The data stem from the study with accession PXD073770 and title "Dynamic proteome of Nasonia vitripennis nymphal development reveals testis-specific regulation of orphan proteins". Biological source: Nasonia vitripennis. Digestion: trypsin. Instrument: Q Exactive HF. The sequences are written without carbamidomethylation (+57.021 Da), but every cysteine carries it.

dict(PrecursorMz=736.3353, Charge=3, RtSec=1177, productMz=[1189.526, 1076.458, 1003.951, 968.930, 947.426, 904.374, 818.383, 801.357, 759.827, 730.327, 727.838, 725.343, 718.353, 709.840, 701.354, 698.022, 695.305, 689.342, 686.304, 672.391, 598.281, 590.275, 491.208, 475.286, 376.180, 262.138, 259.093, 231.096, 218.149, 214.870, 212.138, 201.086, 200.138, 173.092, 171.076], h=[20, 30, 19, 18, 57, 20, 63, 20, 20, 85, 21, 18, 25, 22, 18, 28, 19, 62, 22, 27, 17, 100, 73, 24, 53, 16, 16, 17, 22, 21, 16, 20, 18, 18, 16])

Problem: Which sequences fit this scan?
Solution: EAAKESKEEEEEEVVDNDK
Chance of being right: 99%

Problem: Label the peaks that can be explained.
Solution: a2 (173.092); int. AK (200.138); b2 (201.086); int. EE-CO (231.096); int. EE (259.093); y2 (262.138); y3 (376.180); y4 (491.208); y5 (590.275); b6-H2O (598.281); y6 (689.342); b12^2 (695.305); precursor-H2O^3 (730.327); b13^2 (759.827); y7-NH3 (801.357); y7 (818.383); y15^2 (904.374); y8 (947.426); y17^2 (1003.951); y9 (1076.458)

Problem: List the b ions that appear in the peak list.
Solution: b2, b12 and b13.

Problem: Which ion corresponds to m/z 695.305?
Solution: Identity of m/z 695.305: b12^2 - the first 12 residues (EAAKESKEEEEE), charge 2+.

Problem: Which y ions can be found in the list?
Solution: y2, y3, y4, y5, y6, y7, y8, y9, y15 and y17.